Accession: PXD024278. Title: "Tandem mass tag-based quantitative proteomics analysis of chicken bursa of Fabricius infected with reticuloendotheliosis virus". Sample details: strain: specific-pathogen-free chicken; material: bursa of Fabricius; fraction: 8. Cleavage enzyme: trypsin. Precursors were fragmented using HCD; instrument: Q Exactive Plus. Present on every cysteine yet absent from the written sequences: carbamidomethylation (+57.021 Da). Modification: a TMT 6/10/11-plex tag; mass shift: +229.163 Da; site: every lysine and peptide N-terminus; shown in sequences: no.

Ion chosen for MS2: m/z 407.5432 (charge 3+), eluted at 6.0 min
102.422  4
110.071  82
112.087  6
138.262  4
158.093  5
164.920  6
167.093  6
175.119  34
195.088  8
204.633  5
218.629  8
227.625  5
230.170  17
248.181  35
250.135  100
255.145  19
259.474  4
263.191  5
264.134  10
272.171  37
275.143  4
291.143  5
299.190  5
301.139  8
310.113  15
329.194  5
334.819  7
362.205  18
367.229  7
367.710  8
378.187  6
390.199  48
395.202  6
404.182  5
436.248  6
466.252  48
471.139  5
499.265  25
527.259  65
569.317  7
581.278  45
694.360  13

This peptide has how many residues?
Number of residues: 8.

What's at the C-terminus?
Arginine, R.

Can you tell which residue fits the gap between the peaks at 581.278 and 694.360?
The match is leucine or isoleucine (L/I): gap 113.082, residue mass 113.084.

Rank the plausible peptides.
{"CHIDGHPR": "near certain"}

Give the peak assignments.
175.119: y1, 272.171: y2, 466.252: y4, 581.278: y5, 291.143: y5^2, 694.360: y6, 390.199: b1, 527.259: b2, 264.134: b2^2, 378.187: b4^2, 158.093: y1-17, 255.145: y2-17, 362.205: a1, 499.265: a2, 167.093: internal GH-28, 195.088: internal GH, 310.113: internal DGH, 110.071: H immonium, 112.087: R-17 immonium, 230.170: cleaved tag

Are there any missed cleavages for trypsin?
Missed cleavages: none.

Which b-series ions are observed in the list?
b1, b2 and b4.

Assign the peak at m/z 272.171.
What appears at m/z 272.171 is y2, namely the last 2 residues (PR), charge 1+.

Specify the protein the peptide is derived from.
Inactive tyrosine-protein kinase 7 (PTK7, Q91048), residues 137 to 144.